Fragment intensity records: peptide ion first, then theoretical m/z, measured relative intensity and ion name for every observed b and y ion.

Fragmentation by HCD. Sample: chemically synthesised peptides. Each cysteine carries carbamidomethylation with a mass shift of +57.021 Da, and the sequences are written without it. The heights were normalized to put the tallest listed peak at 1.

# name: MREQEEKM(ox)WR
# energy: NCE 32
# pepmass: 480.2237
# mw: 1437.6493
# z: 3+
# mass, int, assignment
175.119, 0.25, y1+
273.129, 0.08, b4++
288.149, 0.14, b2+
318.668, 0.17, y4++
337.650, 0.08, b5++
361.198, 0.58, y2+
383.189, 0.17, y5++
417.191, 0.22, b3+
466.219, 0.03, b7++
508.234, 0.69, y3+
511.740, 0.03, y7++
545.250, 0.56, b4+
576.261, 0.03, y8++
636.329, 0.28, y4+
654.312, 0.06, y9++
674.293, 1.00, b5+
765.371, 0.11, y5+
803.335, 0.61, b6+
931.430, 0.14, b7+
END

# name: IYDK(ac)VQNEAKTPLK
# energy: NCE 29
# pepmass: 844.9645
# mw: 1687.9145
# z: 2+
# mass, int, assignment
147.113, 0.20, y1+
277.155, 0.17, b2+
357.250, 0.99, y3+
392.182, 0.05, b3+
458.297, 0.47, y4+
562.287, 0.45, b4+
564.325, 0.05, y10++
586.392, 0.15, y5+
649.377, 0.39, y11++
657.429, 0.24, y6+
661.356, 0.22, b5+
706.891, 0.66, y12++
786.472, 0.15, y7+
788.422, 0.73, y13++
789.414, 0.05, b6+
900.515, 0.40, y8+
1028.573, 1.00, y9+
1032.500, 0.06, b8+
1127.642, 0.64, y10+
1231.632, 0.07, b10+
1297.747, 0.15, y11+
1332.679, 0.34, b11+
1412.774, 0.27, y12+
END

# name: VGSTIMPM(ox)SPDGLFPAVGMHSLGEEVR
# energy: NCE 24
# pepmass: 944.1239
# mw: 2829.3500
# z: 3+
# mass, int, assignment
175.119, 0.01, y1+
274.187, 0.02, y2+
345.177, 0.02, b4+
458.261, 0.10, b5+
557.769, 0.01, y10++
589.301, 0.15, b6+
691.348, 0.08, y13++
764.882, 0.04, y14++
789.410, 0.02, y7+
849.935, 0.02, y16++
926.469, 0.04, y8+
955.975, 0.11, y18++
999.491, 0.06, y19++
1057.510, 0.02, y9+
1073.009, 0.02, y20++
1114.531, 0.06, y10+
1121.539, 1.00, b22++
1187.055, 0.23, y22++
1213.599, 0.01, y11+
1243.597, 0.02, y23++
1302.607, 0.02, b13+
1381.689, 0.07, y13+
1449.675, 0.01, b14+
1528.758, 0.01, y14+
1698.863, 0.02, y16+
END

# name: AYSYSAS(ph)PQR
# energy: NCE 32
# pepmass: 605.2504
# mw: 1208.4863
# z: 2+
# mass, int, assignment
175.119, 0.55, y1+
235.108, 0.83, b2+
322.140, 0.34, b3+
400.230, 1.00, y3+
567.229, 0.16, y4+
725.298, 0.81, y6+
888.361, 0.34, y7+
975.393, 0.93, y8+
END

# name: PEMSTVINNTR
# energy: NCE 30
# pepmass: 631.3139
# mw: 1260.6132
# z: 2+
# mass, int, assignment
175.119, 0.04, y1+
227.103, 1.00, b2+
276.167, 0.02, y2+
358.143, 0.24, b3+
390.210, 0.05, y3+
445.175, 0.08, b4+
504.252, 0.19, y4+
546.223, 0.04, b5+
617.337, 0.41, y5+
645.291, 0.04, b6+
716.405, 0.28, y6+
817.453, 0.30, y7+
904.485, 0.60, y8+
1035.525, 0.88, y9+
1164.568, 0.26, y10+
END

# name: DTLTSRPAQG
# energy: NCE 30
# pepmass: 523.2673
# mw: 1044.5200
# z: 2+
# mass, int, assignment
204.098, 0.06, y2+
217.082, 0.33, b2+
330.166, 0.05, b3+
372.188, 0.12, y4+
415.230, 0.05, y8++
431.214, 0.07, b4+
485.751, 0.03, b9++
528.289, 0.09, y5+
615.321, 0.49, y6+
674.347, 0.13, b6+
716.369, 1.00, y7+
829.453, 0.34, y8+
842.437, 0.07, b8+
END

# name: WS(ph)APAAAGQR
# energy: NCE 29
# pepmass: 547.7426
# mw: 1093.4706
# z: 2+
# mass, int, assignment
175.119, 0.04, y1+
335.685, 0.35, y7++
354.085, 0.07, b2+
360.199, 0.08, y3+
371.204, 0.03, y8++
425.122, 0.02, b3+
431.236, 0.12, y4+
502.273, 0.14, y5+
573.310, 0.14, y6+
670.363, 1.00, y7+
741.400, 0.18, y8+
908.399, 0.06, y9+
END

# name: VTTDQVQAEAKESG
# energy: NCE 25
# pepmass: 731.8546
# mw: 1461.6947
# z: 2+
# mass, int, assignment
163.071, 0.19, y2+
201.123, 0.58, b2+
420.209, 0.81, y4+
491.246, 0.75, y5+
545.257, 0.61, b5+
620.289, 0.39, y6+
631.797, 0.20, y12++
644.325, 0.36, b6+
650.823, 0.34, b12++
682.320, 0.21, y13++
691.326, 0.92, y7+
694.339, 0.51, b13++
772.384, 0.26, b7+
819.384, 1.00, y8+
843.421, 0.23, b8+
918.453, 0.56, y9+
1043.500, 0.24, b10+
1262.586, 0.54, y12+
END

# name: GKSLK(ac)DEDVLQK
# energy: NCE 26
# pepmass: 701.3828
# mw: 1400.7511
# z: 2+
# mass, int, assignment
147.113, 0.39, y1+
186.124, 0.59, b2+
273.156, 0.13, b3+
275.171, 0.30, y2+
386.240, 0.15, b4+
388.255, 0.29, y3+
458.225, 0.01, b8++
487.324, 0.35, y4+
507.759, 0.03, b9++
508.767, 0.13, y8++
556.345, 0.21, b5+
564.301, 0.08, b10++
565.309, 0.02, y9++
602.351, 0.09, y5+
608.825, 0.16, y10++
628.330, 0.08, b11++
671.372, 0.19, b6+
672.872, 0.11, y11++
731.393, 0.23, y6+
800.415, 0.07, b7+
846.420, 0.58, y7+
915.442, 0.34, b8+
1014.510, 0.35, b9+
1016.526, 0.64, y8+
1127.594, 0.51, b10+
1129.610, 0.31, y9+
1216.642, 1.00, y10+
1255.653, 0.31, b11+
END

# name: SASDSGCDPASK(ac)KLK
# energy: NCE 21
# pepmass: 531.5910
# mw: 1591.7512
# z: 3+
# mass, int, assignment
159.076, 0.20, b2+
246.108, 0.03, b3+
361.135, 0.01, b4+
407.263, 0.06, y7++
573.303, 0.06, y10++
616.819, 0.13, y11++
674.332, 0.13, y12++
717.848, 1.00, y13++
753.367, 0.04, y14++
780.246, 0.01, b8+
813.519, 0.02, y7+
END

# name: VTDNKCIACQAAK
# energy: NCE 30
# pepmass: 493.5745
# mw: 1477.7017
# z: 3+
# mass, int, assignment
147.113, 0.08, y1+
201.123, 1.00, b2+
218.150, 0.05, y2+
289.142, 0.01, y5++
289.187, 0.04, y3+
324.660, 0.02, y6++
417.246, 0.04, y4+
558.288, 0.01, b5+
577.276, 0.24, y5+
582.287, 0.06, y10++
631.287, 0.04, b11++
639.800, 0.05, y11++
648.313, 0.45, y6+
690.324, 0.12, y12++
718.319, 0.09, b6+
761.397, 0.12, y7+
921.428, 0.12, y8+
END

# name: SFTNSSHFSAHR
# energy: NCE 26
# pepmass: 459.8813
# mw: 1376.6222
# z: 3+
# mass, int, assignment
175.119, 0.05, y1+
235.108, 0.11, b2+
312.178, 0.01, y2+
336.155, 0.01, b3+
377.691, 0.04, y6++
383.215, 0.02, y3+
421.207, 0.03, y7++
464.723, 0.10, y8++
470.247, 0.10, y4+
521.744, 0.16, y9++
572.268, 1.00, y10++
617.315, 0.11, y5+
645.802, 0.06, y11++
754.374, 0.04, y6+
841.406, 0.03, y7+
928.438, 0.03, y8+
END

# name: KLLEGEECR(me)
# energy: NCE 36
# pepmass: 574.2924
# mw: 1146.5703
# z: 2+
# mass, int, assignment
189.135, 0.13, y1+
242.186, 0.09, b2+
349.165, 0.11, y2+
355.270, 0.06, b3+
478.208, 0.11, y3+
484.313, 0.02, b4+
607.250, 0.05, y4+
664.272, 0.61, y5+
793.315, 0.55, y6+
906.399, 1.00, y7+
1019.483, 0.47, y8+
END